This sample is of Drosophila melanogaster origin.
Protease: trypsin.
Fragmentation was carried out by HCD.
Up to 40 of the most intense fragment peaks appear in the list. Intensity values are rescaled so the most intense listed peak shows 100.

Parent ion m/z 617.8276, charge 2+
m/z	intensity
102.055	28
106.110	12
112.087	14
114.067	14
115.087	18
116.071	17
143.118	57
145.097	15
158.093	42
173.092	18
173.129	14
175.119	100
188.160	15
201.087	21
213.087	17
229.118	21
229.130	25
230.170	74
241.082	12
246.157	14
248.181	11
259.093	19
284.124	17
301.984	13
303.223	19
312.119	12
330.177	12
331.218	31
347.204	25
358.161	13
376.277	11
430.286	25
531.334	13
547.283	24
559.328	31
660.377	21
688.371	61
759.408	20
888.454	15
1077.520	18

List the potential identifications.
* [+229.1629]-TVEEAETAR | 99%

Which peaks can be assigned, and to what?
102.055: immonium E | 112.087: immonium R-NH3 | 145.097: internal TA-CO | 158.093: y1-NH3 | 173.092: internal TA | 175.119: y1 | 201.087: internal EA | 229.118: internal VE | 229.130: y2-NH3 | 230.170: whole tag | 241.082: internal EE-H2O | 246.157: y2 | 259.093: internal EE | 303.223: a1 | 330.177: y3-NH3 | 331.218: b1 | 347.204: y3 | 358.161: internal VEE | 430.286: b2 | 531.334: a3 | 547.283: y5 | 559.328: b3 | 660.377: a4 | 688.371: b4 | 759.408: b5 | 888.454: b6

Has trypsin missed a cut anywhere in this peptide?
No missed sites.

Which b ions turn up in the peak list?
b1, b2, b3, b4, b5 and b6.

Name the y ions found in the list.
y1, y2, y3 and y5.